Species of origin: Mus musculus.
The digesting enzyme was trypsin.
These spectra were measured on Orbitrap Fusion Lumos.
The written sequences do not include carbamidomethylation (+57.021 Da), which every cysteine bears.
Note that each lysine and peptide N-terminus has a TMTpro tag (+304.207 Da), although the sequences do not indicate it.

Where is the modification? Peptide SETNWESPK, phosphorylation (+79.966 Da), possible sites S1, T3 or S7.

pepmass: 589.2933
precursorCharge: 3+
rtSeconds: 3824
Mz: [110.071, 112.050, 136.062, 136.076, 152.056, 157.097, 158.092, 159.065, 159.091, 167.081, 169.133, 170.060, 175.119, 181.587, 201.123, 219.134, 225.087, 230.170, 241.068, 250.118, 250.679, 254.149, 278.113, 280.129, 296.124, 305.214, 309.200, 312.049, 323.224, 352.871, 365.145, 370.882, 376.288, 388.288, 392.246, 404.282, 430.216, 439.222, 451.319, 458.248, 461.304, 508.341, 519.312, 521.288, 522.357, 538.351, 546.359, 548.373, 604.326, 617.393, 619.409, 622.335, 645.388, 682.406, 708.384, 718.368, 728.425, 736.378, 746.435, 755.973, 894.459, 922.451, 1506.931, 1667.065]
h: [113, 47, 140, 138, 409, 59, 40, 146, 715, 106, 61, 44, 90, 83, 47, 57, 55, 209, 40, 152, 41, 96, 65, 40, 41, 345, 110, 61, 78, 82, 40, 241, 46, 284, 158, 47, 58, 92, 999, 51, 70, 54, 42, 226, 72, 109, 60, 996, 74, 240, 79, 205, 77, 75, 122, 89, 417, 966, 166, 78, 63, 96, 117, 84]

The location is S7: SETNWES[+79.9663]PK. There is a fit between b3 at 622.335, b4 at 736.378 and b5 at 922.451 and S7, and none between b3 at 622.335, b4 at 736.378 and b5 at 922.451 and T3. Checked against b2 at 521.288, b3 at 622.335 and b4 at 736.378: S7 fits, no fit for S1.

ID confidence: confident
Peak labels:
- 451.319: y1
- 548.373: y2
- 392.246: b1
- 521.288: b2
- 622.335: b3
- 736.378: b4
- 922.451: b5
- 617.393: y3-H3PO4
- 309.200: y3-H3PO4²⁺
- 746.435: y4-H3PO4
- 604.326: b3-H2O
- 718.368: b4-H2O
- 708.384: a4
- 894.459: a5
- 159.091: Imm-W
- 305.214: cleaved tag